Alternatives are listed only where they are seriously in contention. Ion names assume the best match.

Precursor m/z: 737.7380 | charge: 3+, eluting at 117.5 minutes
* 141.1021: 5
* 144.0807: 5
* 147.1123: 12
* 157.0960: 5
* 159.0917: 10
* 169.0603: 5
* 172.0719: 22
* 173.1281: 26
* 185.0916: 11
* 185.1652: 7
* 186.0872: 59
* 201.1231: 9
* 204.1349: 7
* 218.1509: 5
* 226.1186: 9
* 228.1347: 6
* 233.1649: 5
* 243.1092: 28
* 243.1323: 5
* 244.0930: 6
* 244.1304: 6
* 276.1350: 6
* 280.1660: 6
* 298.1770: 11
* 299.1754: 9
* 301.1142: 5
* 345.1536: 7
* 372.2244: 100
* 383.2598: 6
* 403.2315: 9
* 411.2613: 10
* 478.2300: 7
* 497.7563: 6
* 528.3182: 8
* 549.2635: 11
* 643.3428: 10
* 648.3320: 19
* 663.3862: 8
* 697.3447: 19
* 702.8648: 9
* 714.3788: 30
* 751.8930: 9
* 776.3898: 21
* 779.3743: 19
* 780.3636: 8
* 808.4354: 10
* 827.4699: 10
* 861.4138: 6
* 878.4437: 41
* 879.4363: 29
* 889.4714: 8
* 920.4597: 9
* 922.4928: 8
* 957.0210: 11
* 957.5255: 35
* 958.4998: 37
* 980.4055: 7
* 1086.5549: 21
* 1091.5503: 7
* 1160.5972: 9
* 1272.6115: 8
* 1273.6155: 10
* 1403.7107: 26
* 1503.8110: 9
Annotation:
  478.23 y4
  549.26 y5 +A
  648.33 y6 +V
  776.39 y7 +Q
  889.47 y8 +I
  1160.60 y11 +GDV
  1403.71 y13 +N[Deamidated]K
  751.89 y14²⁺ +V
  808.44 y15²⁺ +L
  957.02 y18²⁺ +PSI
  186.09 b2 +AN
  299.18 b3 +I
  169.06 b2-NH3
  280.17 int(IPS-H2O)
  298.18 int(IPS)
  411.26 int(IPSI)
Ranking:
* ANIPSILVN[Deamidated]KGDVIQVAESSR (98%)
Elemental formula: C95H163N27O33; Matched intensity: 25%; Bond coverage: 11 of 20; Source protein: Small ribosomal subunit protein uS4A (rpsD1, Q6MJ35); Residues: 132-152; Species: Bdellovibrio bacteriovorus; Stretches of unproven order: A1-N2, P4-I6, N9-K10, G11-V13, E18-R21

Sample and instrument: Sample details: organism: Bdellovibrio bacteriovorus; material: cells; extract: whole cell extract; method: Q Exactive, HCD, 120 min gradient. Enzymatic digestion was performed using trypsin. Fragmented by HCD.